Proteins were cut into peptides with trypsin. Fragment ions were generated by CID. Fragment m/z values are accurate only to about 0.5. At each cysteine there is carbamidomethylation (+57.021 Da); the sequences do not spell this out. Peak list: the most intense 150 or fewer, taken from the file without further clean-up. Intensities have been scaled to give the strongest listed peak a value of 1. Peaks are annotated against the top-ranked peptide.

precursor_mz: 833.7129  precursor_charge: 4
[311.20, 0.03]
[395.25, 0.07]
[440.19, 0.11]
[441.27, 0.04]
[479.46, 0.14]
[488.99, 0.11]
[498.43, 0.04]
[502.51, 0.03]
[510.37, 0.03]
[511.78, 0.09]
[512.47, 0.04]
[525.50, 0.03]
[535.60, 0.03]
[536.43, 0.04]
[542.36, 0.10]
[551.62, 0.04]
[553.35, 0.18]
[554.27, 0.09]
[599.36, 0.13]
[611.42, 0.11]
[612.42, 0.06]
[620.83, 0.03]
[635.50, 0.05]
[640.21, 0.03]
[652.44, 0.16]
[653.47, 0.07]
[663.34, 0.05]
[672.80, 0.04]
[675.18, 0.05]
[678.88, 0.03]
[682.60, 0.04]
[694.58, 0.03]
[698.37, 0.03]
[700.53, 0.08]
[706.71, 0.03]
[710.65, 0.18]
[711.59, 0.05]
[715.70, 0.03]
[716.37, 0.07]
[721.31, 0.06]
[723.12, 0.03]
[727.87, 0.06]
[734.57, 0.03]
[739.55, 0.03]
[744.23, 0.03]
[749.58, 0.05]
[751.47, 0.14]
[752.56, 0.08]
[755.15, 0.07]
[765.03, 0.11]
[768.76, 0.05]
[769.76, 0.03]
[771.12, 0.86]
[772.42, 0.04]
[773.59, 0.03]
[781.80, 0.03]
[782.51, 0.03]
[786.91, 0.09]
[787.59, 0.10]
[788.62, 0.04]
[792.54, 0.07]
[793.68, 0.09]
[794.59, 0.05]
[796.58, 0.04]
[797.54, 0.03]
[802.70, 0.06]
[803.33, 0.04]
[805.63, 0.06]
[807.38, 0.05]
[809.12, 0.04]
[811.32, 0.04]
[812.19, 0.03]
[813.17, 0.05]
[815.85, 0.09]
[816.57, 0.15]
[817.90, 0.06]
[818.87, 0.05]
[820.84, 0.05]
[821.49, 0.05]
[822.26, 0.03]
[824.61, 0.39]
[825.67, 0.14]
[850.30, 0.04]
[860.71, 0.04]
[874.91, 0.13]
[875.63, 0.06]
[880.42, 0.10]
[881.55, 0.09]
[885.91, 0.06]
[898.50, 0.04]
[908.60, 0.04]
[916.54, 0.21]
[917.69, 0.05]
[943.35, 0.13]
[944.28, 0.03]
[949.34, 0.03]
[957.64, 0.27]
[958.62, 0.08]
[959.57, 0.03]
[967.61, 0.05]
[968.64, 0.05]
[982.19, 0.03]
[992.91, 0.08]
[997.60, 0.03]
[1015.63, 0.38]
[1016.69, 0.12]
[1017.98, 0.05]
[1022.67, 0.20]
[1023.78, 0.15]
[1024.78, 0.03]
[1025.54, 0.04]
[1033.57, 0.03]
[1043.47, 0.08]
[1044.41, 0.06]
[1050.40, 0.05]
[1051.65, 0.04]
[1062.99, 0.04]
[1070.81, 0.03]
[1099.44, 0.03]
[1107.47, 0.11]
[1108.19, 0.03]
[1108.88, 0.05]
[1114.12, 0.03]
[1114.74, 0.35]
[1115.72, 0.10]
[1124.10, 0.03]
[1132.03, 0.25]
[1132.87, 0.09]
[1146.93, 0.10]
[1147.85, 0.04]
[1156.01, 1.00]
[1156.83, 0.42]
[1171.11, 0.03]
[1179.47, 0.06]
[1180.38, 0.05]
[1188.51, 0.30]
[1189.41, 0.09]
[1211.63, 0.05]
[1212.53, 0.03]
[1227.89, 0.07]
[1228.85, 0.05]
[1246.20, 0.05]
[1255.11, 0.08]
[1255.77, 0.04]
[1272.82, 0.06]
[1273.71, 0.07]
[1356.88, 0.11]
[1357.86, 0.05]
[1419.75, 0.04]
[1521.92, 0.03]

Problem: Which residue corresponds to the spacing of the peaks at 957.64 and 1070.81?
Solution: The separation is 113.17, consistent with leucine or isoleucine (L/I) at residue mass 113.08.

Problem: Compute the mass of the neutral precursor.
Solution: Mass (neutral) 3330.822 Da, computed as (m/z − 1.00728) × 4.

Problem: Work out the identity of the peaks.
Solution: 479.46 y9^2, 498.43 b4, 502.51 y4, 511.78 b9^2, 599.36 y5-H2O, 611.42 b5, 710.65 b6, 711.59 b6 M+1, 771.12 y21^3, 793.68 y14^2, 824.61 b7, 825.67 b7 M+1, 860.71 y8, 874.91 y24^3, 943.35 y17^2, 957.64 y9, 958.62 y9 M+1, 992.91 y18^2, 1022.67 b9, 1023.78 b9 M+1, 1043.47 y19^2, 1070.81 y10, 1107.47 y20^2, 1132.03 b20^2, 1146.93 y21-H2O^2, 1156.01 y21^2, 1188.51 b21^2

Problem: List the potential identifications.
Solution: {"RLIDIVNPTPQTVDALMRLDLPSGVDIEIK": "99%"}

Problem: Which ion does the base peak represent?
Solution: m/z 1156.01 represents y21^2, namely the last 21 residues (PQTVDALMRLDLPSGVDIEIK), charge 2+.

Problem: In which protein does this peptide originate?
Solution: Small ribosomal subunit protein uS10 (rpsJ, P21471), residues 72 to 101.

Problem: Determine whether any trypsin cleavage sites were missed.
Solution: Yes, 2; the enzyme did not cut after R1 and R18.